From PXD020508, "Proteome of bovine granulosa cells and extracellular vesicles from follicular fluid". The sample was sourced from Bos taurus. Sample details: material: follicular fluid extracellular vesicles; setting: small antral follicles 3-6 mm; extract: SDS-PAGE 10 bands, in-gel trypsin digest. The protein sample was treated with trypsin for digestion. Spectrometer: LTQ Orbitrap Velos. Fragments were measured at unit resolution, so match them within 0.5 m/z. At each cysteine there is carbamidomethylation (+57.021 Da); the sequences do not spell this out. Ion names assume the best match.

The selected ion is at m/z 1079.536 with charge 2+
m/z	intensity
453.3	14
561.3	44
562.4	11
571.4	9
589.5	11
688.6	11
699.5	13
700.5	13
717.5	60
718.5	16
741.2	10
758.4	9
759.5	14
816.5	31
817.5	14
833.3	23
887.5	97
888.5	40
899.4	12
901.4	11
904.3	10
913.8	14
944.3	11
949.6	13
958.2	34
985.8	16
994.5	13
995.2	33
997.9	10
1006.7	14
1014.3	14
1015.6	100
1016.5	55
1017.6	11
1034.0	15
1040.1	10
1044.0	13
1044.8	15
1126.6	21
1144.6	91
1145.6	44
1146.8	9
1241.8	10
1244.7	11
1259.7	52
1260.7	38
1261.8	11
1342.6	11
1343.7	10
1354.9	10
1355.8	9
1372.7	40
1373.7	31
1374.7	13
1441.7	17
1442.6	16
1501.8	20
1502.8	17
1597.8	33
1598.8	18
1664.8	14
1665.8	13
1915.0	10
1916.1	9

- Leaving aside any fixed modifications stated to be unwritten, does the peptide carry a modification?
  No, nothing to report.

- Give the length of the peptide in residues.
  The peptide has 18 residues.

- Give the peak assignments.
  y(5) 561.3, y(6) 717.5, y(7) 816.5, y(8) 887.5, y(9) 1015.6, y(10) 1144.6, y(11) 1259.7, y(12) 1372.7, y(13) 1501.8, y(14) 1664.8, y(14)(2+) 833.3, y(16)(2+) 994.5, b(7) 899.4, b(11) 1342.6, b(12) 1441.7, b(13) 1597.8, b(16) 1915.0, b(16)(2+) 958.2, b(17)(2+) 1006.7, y(6)-18 699.5, y(10)-18 1126.6, y(11)-18 1241.8, a(6) 758.4, y(5) M+1 562.4, y(6) M+1 718.5, y(7) M+1 817.5, y(8) M+1 888.5, y(9) M+1 1016.5, y(10) M+1 1145.6, y(11) M+1 1260.7, b(11) M+1 1343.7, y(12) M+1 1373.7, b(12) M+1 1442.6, y(13) M+1 1502.8, b(13) M+1 1598.8, y(14) M+1 1665.8, b(16) M+1 1916.1

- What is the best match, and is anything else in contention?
  GLYCYELDEKAVRPGYPK
Estimated probability: 99%
Also possible: none

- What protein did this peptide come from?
  Vitronectin (VTN, Q3ZBS7), residues 173 to 190.

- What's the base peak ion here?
  Ion: y(9). m/z: 1015.6. Corresponds to the last 9 residues (KAVRPGYPK), charge 1+.

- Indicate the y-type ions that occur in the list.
  y5, y6, y7, y8, y9, y10, y11, y12, y13, y14 and y16.